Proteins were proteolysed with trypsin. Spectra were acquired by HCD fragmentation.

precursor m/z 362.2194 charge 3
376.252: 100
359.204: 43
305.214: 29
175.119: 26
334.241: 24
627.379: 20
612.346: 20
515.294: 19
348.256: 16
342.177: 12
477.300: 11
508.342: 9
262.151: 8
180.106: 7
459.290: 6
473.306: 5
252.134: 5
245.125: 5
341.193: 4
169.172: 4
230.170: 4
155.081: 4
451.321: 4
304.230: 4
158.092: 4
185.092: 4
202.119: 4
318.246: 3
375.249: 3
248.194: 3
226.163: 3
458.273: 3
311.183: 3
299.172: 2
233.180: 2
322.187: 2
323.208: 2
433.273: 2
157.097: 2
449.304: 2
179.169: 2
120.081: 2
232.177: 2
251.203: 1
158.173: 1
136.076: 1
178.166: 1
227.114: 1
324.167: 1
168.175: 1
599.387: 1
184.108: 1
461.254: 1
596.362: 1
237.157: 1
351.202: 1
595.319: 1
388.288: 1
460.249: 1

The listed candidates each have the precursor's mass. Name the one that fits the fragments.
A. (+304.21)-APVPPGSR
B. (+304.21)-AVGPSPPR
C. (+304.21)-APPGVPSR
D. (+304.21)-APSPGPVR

(+304.21)-APPGVPSR, option C.

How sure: 0.99
Peak annotations:
m/z 155.08: PG internal
m/z 157.10: GV internal
m/z 158.09: y1-NH3
m/z 175.12: y1
m/z 180.11: y3^2
m/z 185.09: PS internal
m/z 245.13: y2-NH3
m/z 252.13: PPG internal
m/z 262.15: y2
m/z 305.21: cleaved tag
m/z 341.19: y3-H2O
m/z 342.18: y3-NH3
m/z 348.26: a1
m/z 351.20: PPGV internal
m/z 359.20: y3
m/z 376.25: b1
m/z 458.27: y4
m/z 473.31: b2
m/z 515.29: y5
m/z 595.32: y6-NH3
m/z 599.39: a4
m/z 612.35: y6
m/z 627.38: b4